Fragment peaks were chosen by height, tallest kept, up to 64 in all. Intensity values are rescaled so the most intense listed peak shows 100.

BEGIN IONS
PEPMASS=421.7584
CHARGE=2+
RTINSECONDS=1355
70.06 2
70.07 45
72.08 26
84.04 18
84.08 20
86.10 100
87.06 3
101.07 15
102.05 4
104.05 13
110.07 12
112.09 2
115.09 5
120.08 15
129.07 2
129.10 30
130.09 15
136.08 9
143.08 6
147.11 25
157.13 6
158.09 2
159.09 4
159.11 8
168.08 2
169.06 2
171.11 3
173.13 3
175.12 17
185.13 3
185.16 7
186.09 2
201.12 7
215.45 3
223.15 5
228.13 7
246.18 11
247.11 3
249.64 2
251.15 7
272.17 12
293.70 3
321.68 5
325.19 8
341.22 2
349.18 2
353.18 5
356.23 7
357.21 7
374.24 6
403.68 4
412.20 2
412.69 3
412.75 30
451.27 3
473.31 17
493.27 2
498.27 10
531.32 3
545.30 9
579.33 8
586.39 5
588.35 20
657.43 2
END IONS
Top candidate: QGALVQVK [confident, 99%]
Bonds covered: 6 of 7; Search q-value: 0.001; Residues the ladder does not order: Q1-G2
Ions assigned: {"72.08": "imm(V)", "84.04": "imm(Q-17)", "84.08": "imm(K-17)", "86.10": "imm(L/I)", "101.07": "a1", "129.07": "internal GA", "129.10": "y1-18", "130.09": "y1-17", "147.11": "y1", "157.13": "internal AL-28", "158.09": "a2", "168.08": "b2-18", "169.06": "b2-17", "185.13": "internal AL", "186.09": "b2", "228.13": "internal VQ", "246.18": "y2", "293.70": "y5^2", "341.22": "internal LVQ", "353.18": "b4-17", "356.23": "y3-18", "357.21": "y3-17", "374.24": "y3", "412.75": "prec-18^2", "451.27": "b5-18", "473.31": "y4", "579.33": "b6-18", "586.39": "y5", "657.43": "y6"}

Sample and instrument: Protease: trypsin. Instrument used: Q Exactive HF.